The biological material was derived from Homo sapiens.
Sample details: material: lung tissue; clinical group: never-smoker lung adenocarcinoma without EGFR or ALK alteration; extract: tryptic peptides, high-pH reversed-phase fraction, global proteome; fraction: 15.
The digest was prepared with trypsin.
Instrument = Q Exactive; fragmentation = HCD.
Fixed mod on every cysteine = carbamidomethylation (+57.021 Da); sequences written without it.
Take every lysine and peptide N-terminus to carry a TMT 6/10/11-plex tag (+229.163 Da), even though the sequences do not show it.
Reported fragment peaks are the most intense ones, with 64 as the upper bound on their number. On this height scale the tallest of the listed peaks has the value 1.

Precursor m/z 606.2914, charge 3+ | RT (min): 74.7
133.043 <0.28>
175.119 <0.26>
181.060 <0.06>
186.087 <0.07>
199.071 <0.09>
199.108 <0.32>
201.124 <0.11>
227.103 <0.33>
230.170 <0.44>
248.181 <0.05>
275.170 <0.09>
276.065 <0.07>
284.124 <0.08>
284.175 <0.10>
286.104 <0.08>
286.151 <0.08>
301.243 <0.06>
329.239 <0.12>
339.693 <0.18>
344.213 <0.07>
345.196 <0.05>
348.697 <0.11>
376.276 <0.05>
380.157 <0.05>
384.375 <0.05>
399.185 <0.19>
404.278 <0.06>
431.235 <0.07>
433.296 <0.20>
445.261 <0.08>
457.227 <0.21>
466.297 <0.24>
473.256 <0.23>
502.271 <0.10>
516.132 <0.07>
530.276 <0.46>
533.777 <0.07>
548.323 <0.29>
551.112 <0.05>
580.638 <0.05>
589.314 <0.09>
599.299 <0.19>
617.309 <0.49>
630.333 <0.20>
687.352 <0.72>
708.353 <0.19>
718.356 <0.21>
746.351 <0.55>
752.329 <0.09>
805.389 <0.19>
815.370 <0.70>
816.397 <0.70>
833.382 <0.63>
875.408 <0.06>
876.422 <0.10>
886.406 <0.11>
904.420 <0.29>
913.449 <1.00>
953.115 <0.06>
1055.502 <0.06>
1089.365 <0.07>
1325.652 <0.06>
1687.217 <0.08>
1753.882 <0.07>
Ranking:
  NEGSESAPEGQAQQR (confidence 0.99)
Mods: only the fixed ones
Elemental formula: C69[13C]4H118N23[15N]O30
Calculated monoisotopic mass: 1815.8550 Da
Share of listed intensity explained: 71%
Backbone bonds with an ion: 13 of 14
Source protein: Y-box-binding protein 1 (YBX1, P67809)
Position in protein: 171-185
Taxon: Homo sapiens
Measured neutral mass: 1815.852 Da
Residues whose order the peaks leave open: none
Assigned peaks:
mz,ion
175.119,y1
431.235,y3
502.271,y4
630.333,y5
687.352,y6
816.397,y7
913.449,y8
457.227,y8(2+)
344.213,b1
473.256,b2
530.276,b3
617.309,b4
746.351,b5
833.382,b6
904.420,b7
286.151,y2-NH3
599.299,b4-H2O
815.370,b6-H2O
886.406,b7-H2O
445.261,a2
589.314,a4
718.356,a5
805.389,a6
876.422,a7
186.087,int(GQ)
199.108,int(PE-CO)
227.103,int(PE)
284.124,int(PEG)
230.170,cleaved tag